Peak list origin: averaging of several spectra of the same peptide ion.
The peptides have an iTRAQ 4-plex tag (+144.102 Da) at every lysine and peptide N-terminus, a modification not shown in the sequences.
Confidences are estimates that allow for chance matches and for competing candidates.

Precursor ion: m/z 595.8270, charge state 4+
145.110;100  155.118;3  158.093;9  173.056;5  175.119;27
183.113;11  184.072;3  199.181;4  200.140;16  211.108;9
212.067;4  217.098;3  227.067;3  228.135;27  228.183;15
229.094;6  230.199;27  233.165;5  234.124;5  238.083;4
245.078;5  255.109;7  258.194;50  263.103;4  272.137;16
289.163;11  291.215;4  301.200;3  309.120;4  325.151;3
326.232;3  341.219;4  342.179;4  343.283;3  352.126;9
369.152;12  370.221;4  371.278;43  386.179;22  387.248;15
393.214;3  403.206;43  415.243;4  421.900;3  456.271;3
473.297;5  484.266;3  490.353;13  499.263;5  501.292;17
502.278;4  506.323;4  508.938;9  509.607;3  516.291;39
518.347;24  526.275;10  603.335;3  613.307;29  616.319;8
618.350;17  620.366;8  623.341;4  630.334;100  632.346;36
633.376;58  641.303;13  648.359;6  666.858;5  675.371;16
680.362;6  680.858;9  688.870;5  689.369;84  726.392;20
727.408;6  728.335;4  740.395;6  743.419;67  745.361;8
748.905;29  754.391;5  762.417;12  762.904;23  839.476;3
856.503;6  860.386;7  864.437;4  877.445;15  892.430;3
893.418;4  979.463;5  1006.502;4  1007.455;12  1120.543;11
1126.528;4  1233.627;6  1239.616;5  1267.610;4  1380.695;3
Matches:
1. ILFDEDNKNFLLNLNNR (almost certain)
PTMs: only the fixed ones
Elemental formula: C101[13C]6H170N28[15N]2O31
Monoisotopic mass: 2379.2790 Da
Intensity explained: 75%
Ion assignments: {"145.11": "intact tag", "158.09": "y1-17", "175.12": "y1", "200.14": "internal LN-28", "227.07": "internal DE-18", "228.14": "internal LN", "229.09": "internal NN", "230.20": "a1", "245.08": "internal DE", "258.19": "b1", "263.10": "internal FD", "272.14": "y2-17", "289.16": "y2", "341.22": "internal LLN", "342.18": "internal NLN", "343.28": "a2", "371.28": "b2", "386.18": "y3-17", "387.25": "internal NK", "403.21": "y3", "490.35": "a3", "499.26": "y4-17", "501.29": "internal NKN", "502.28": "internal DNK", "516.29": "y4", "518.35": "b3", "613.31": "y5-17", "616.32": "internal DNKN", "623.34": "b8-18^2", "630.33": "y5", "632.35": "b8^2", "633.38": "b4", "648.36": "internal NKNF", "680.36": "b9-18^2", "680.86": "b9-17^2", "689.37": "b9^2", "726.39": "y6-17", "727.41": "y6-17 isotope", "743.42": "y6", "754.39": "b10-17^2", "762.42": "b5", "762.90": "b10^2", "839.48": "y7-17", "856.50": "y7", "877.45": "b6"}

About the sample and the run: The sample was taken from Plasmodium falciparum. Peptides were fragmented with HCD.